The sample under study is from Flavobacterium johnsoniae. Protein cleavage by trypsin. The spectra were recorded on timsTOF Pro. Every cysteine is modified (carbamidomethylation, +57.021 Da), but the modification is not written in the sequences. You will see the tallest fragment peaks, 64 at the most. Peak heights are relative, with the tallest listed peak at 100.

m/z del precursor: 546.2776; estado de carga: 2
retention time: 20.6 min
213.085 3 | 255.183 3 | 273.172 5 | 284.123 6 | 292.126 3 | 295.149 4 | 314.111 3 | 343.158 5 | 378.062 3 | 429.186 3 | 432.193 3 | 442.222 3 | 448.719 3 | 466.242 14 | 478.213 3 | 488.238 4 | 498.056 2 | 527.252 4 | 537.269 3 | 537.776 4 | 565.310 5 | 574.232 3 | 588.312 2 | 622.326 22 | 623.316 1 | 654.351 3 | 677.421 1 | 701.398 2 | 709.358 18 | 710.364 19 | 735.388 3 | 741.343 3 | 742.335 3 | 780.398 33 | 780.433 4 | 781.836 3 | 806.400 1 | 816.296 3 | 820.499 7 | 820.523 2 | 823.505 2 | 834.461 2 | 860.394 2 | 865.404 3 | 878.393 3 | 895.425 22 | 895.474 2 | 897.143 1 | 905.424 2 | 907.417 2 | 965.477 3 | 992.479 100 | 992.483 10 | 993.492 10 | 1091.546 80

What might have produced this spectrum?
- VPDASGVYQR: 0.99

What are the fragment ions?
213.085	internal PD
284.123	internal PDA
466.242	y3+
488.238	y9-NH3++
527.252	b6+
537.269	precursor-H2O++
537.776	precursor-H2O++ isotope
565.310	y4+
622.326	y5+
709.358	y6+
780.398	y7+
878.393	y8-NH3+
895.425	y8+
992.479	y9+
1091.546	precursor+

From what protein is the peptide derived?
Outer membrane cobalamin receptor protein (SAMN05444388_102490, A0A1M5JE59), residues 679 to 688.

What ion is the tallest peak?
m/z 992.479 is due to y9+, that is, the last 9 residues (PDASGVYQR), charge 1+.

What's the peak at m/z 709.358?
The m/z 709.358 peak is y6+, meaning the last 6 residues (SGVYQR), charge 1+.